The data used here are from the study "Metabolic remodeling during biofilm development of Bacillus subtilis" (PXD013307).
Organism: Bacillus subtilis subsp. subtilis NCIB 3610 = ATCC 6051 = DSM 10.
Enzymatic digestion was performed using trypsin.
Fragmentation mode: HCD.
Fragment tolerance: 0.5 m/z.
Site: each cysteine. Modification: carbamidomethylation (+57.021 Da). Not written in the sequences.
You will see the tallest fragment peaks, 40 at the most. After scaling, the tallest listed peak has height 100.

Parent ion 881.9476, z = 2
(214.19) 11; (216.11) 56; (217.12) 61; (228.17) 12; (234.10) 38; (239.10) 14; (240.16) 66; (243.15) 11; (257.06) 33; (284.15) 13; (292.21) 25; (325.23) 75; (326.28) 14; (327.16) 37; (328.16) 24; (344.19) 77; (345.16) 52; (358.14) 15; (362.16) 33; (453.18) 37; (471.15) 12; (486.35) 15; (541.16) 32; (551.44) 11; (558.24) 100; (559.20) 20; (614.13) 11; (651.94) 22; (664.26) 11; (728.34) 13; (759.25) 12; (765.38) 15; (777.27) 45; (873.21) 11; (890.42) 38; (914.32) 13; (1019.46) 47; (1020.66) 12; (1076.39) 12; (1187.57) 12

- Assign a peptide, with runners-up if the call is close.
  YKKDEILEGEPVQQS [99%]

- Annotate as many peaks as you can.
  558.24: y5
1019.46: b8
777.27: b6
234.10: y2
890.42: b7
362.16: y3
292.21: b2
651.94: b11(2+)
559.20: y5 13C
765.38: b13(2+)
1187.57: b10-18
759.25: b6-18
1020.66: b8 13C
1076.39: b9
664.26: b5

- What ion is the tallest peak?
  m/z 558.24 corresponds to y5, i.e. the last 5 residues (PVQQS), charge 1+.